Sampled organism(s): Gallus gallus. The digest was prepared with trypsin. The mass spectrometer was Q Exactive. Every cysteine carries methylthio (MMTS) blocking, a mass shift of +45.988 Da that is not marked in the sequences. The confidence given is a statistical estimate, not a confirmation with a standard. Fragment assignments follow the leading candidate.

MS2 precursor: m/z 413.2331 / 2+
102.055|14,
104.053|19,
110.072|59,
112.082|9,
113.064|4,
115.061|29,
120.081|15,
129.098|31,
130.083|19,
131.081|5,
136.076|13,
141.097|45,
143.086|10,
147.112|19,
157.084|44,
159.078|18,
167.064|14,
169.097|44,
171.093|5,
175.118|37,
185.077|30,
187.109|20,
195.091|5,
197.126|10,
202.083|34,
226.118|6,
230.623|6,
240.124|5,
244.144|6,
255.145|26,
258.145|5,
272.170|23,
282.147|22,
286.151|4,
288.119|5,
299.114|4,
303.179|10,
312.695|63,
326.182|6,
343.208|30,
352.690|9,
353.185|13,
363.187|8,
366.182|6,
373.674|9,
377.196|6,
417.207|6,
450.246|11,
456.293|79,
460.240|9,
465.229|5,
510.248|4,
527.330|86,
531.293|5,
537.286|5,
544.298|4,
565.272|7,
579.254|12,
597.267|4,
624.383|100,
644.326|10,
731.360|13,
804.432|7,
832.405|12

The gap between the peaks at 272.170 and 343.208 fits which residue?
gap=71.038; residue=alanine (A); residue mass=71.037

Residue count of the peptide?
Peptide length = 8 residues.

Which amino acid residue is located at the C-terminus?
Arginine, written R.

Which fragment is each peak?
y1+ +R at 175.118, y2+ +P at 272.170, y3+ +A at 343.208, y4+ +L at 456.293, y5+ +A at 527.330, y6+ +P at 624.383, y6++ at 312.695, b2+ +SN at 202.083, y2-NH3+ at 255.145, y3-NH3+ at 326.182, internal PA at 169.097

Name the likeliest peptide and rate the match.
SNPALAPR - 99%

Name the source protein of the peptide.
Somatostatin (SST, P33094), residues 92 to 99; the same sequence is also encoded elsewhere (other genes: 3).

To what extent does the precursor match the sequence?
m/z calculated: 413.2325. Resulting error: +1.4 ppm.

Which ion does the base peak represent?
m/z: 624.383 | Ion: y6+ | Description: the last 6 residues (PALAPR), charge 1+